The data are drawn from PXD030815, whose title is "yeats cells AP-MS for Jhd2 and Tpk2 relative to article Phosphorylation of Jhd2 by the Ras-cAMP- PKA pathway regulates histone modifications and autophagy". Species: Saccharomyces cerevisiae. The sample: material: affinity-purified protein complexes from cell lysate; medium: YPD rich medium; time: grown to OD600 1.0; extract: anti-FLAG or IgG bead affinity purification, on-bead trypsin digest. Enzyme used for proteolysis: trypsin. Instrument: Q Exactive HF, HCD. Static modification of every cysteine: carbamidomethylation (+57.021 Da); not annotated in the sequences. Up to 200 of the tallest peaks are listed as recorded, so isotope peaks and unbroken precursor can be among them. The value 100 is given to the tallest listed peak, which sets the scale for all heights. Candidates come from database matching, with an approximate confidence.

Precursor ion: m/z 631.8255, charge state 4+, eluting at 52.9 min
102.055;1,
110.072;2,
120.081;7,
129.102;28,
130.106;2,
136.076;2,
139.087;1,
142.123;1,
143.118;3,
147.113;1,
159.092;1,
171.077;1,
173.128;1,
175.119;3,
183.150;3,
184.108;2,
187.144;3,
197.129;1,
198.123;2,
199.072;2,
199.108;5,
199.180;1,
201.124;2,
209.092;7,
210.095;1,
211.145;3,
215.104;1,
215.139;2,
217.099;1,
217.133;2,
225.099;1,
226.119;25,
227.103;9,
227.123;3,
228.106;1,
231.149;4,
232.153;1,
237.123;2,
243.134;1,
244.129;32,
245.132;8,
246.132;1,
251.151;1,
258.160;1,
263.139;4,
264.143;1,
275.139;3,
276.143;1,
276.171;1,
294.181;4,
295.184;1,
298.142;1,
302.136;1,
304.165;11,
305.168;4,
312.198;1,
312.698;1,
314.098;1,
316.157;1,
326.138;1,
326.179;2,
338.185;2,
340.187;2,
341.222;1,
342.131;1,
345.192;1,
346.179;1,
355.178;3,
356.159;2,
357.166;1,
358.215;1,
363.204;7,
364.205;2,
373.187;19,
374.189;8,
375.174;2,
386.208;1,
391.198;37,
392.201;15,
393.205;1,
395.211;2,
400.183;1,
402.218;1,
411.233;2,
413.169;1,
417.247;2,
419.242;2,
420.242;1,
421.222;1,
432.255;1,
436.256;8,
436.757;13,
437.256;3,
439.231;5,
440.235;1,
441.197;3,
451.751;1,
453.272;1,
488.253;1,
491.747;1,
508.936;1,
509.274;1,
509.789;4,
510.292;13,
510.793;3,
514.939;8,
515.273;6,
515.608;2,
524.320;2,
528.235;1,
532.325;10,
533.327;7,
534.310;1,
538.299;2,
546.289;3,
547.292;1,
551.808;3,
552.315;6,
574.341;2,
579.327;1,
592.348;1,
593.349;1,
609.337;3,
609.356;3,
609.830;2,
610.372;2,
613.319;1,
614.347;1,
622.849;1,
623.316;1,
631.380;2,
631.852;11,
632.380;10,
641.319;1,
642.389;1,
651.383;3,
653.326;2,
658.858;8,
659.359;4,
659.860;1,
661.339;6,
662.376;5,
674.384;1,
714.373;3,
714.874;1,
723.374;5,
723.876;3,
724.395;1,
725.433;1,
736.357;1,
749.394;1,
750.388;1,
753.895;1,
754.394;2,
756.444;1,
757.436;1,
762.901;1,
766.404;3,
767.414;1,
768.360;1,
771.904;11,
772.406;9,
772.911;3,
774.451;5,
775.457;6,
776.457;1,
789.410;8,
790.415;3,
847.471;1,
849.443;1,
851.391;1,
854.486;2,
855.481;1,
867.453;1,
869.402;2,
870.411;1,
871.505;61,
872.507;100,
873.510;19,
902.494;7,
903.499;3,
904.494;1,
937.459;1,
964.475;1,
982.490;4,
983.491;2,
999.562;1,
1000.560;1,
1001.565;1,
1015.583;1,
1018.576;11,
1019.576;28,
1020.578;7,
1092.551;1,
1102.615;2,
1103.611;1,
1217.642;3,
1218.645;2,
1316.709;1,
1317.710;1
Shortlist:
1. ITSHLVDTDPEVDSIIKDEIER, very strong, 99%
Elemental formula: C108H178N28O41
Monoisotopic mass: 2523.2704 Da
Precursor error: +1.0 ppm
Cleavages seen: 18 of 21
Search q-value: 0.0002
From protein: Serine hydroxymethyltransferase, cytosolic (SHM2, P37291)
Species: Saccharomyces cerevisiae
Measured neutral mass: 2523.273 Da
Peptide ends: one end was not made by the enzyme
Order not fixed by the main ion series: I1-T2, S3-H4, K17-D18
Fragment assignments:
y1 +R 175.12
y2 +E 304.17
y3 +I 417.25
y4 +E 546.29
y6 +KD 789.41
y6(2+) 395.21
y7 +I 902.49
y7(2+) 451.75
y8 +I 1015.58
y9 +S 1102.62
y9(2+) 551.81
y10 +D 1217.64
y11 +V 1316.71
y11(2+) 658.86
y12(2+) +E 723.37
y13(2+) +P 771.90
y13(3+) 514.94
y16(2+) +DTD 937.46
b2 +IT 215.14
b4 +SH 439.23
b5 +L 552.32
b6 +V 651.38
b7 +D 766.40
b8 +T 867.45
b9 +D 982.49
b9(2+) 491.75
y6-H2O(2+) 386.21
y12-H2O(2+) 714.37
y13-H2O(2+) 762.90
b2-H2O 197.13
b4-H2O 421.22
b5-H2O 534.31
b8-H2O 849.44
b9-H2O 964.48
a2 187.14
a4 411.23
a5 524.32
imm E 102.06
imm H 110.07
y2 isotope 305.17
b4 isotope 440.24
y13(3+) isotope 515.27
y13(3+) 2nd isotope 515.61
y4 isotope 547.29
y11(2+) isotope 659.36
y11(2+) 2nd isotope 659.86
y12-H2O(2+) isotope 714.87
y12(2+) isotope 723.88
b7 isotope 767.41
y13(2+) isotope 772.41
y13(2+) 2nd isotope 772.91
y6 isotope 790.42
y7 isotope 903.50
b9 isotope 983.49
y9 isotope 1103.61
y10 isotope 1218.65
y11 isotope 1317.71